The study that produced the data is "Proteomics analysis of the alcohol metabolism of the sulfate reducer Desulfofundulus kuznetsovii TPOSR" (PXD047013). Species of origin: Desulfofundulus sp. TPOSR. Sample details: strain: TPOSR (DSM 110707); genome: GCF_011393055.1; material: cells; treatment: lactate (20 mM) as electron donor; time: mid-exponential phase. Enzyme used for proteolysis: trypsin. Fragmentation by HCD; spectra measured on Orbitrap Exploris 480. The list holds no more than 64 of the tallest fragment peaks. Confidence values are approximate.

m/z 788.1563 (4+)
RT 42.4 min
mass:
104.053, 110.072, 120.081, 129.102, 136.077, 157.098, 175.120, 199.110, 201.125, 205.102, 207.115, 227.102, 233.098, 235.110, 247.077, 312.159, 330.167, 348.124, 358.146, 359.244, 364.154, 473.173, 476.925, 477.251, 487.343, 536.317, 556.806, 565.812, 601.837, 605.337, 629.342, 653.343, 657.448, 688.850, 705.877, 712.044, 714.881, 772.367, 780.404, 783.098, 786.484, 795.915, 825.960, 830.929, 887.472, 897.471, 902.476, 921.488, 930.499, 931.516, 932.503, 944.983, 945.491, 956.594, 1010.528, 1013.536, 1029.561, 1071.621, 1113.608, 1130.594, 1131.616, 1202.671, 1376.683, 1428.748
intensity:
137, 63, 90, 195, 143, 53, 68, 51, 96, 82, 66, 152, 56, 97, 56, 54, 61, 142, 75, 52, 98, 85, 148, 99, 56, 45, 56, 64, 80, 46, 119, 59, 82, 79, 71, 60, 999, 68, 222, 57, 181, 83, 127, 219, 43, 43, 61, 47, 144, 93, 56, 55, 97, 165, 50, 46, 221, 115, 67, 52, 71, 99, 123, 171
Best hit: YAELKPDIVTMDITMPEMDGIEAVKAIR
Est. probability: 0.99
Competing matches: n/a
PTMs: none; Share of listed intensity explained: 79%; Bonds covered: 19 of 27; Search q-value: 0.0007; Neutral mass: 3148.596 Da; Cleavage: one end was not made by the enzyme; Order not shown by the fragments: Y1-A2, L4-K5, P6-I8, P16-E17, G20-I21, A23-V24, A26-I27
Annotation:
175.12  y1
359.24  y3
487.34  y4
657.45  y6
786.48  y7
956.59  y9
1071.62  y10
536.32  y10++
1202.67  y11
601.84  y11++
1428.75  y13
714.88  y13++
476.93  y13+++
780.40  y14++
830.93  y15++
887.47  y16++
944.98  y17++
235.11  b2
364.15  b3
605.34  b5
930.50  b8
1029.56  b9
1130.59  b10
565.81  b10++
1376.68  b12
688.85  b12++
795.92  b14++
705.88  y13-H2O++
1113.61  b10-NH3
556.81  b10-H2O++
207.12  a2
199.11  internal-PE-CO
201.13  internal-VT
205.10  internal-TM-CO
227.10  internal-PE
233.10  internal-TM
247.08  internal-MD
312.16  internal-DIT-H2O
330.17  internal-DIT
348.12  internal-TMD
358.15  internal-MPE
473.17  internal-PEMD
104.05  M immonium
136.08  Y immonium
945.49  y17++ iso1